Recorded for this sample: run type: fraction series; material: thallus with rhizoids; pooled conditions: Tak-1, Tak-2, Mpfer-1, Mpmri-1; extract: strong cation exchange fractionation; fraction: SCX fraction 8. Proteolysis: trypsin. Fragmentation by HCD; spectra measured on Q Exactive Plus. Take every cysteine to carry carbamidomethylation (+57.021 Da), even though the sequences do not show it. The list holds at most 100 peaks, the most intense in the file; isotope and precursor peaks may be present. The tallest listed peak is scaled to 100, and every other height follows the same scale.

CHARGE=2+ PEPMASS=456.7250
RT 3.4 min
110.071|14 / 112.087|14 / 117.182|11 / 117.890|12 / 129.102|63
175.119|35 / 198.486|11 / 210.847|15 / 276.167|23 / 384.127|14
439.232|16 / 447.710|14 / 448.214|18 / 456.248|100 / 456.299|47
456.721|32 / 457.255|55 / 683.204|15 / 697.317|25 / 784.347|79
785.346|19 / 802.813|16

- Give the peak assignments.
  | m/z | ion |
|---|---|
| 784.347 | y6 |
| 175.119 | y1 |
| 697.317 | y5 |
| 276.167 | y2 |
| 785.346 | y6 isotope |
| 448.214 | precursor-NH3^2+ |
| 112.087 | Imm-R-NH3 |

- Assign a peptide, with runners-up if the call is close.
  KSYEETR
Match confidence: 0.99

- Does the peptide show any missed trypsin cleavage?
  The chain stayed uncut after K1, which makes 1.

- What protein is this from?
  60S ribosomal export protein NMD3 (Mp_7g19550, A0AAF6C1H1), residues 406 to 412.

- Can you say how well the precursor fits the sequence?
  Calculated m/z 456.7247 implies an error of +0.6 ppm.

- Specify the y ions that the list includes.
  y1, y2, y5 and y6.